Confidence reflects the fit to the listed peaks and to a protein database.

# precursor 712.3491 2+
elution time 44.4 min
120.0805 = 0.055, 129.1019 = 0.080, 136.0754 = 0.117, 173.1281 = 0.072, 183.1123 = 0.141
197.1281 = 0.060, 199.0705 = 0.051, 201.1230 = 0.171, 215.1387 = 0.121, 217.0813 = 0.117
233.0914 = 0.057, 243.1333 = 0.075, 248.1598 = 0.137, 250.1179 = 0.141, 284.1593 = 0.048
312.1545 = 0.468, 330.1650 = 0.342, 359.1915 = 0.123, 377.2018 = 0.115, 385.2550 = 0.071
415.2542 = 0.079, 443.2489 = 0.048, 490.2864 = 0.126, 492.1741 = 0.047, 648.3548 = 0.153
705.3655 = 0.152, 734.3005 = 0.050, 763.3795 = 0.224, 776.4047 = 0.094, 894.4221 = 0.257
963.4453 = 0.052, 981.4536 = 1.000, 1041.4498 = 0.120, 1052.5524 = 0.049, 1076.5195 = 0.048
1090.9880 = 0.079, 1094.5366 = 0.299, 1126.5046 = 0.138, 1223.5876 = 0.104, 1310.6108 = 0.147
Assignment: LSEISMDSAIETK (highly likely, 90%)
Monoisotopic mass: 1422.6912 Da | Intensity explained: 78% | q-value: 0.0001 | Source protein: Response regulator protein GraR (graR, Q932F1) | Position in protein: 203-215 | Taxon: Staphylococcus aureus | Precursor neutral mass: 1422.684 Da
Fragment ions:
248.1598,y2+
377.2018,y3+
490.2864,y4+
648.3548,y6+
763.3795,y7+
894.4221,y8+
981.4536,y9+
1094.5366,y10+
1223.5876,y11+
1310.6108,y12+
201.1230,b2+
330.1650,b3+
443.2489,b4+
129.1019,y1-H2O+
359.1915,y3-H2O+
963.4453,y9-H2O+
1076.5195,y10-H2O+
183.1123,b2-H2O+
312.1545,b3-H2O+
173.1281,a2+
415.2542,a4+
199.0705,int SE-H2O
215.1387,int EI-CO
217.0813,int SE
243.1333,int EI

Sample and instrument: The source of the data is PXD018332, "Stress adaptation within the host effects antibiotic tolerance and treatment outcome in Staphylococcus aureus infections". Organism(s): Staphylococcus aureus. Experimental condition: extract: insoluble protein fraction, trypsin digest. Digestion enzyme: trypsin. Spectra were acquired on Q Exactive.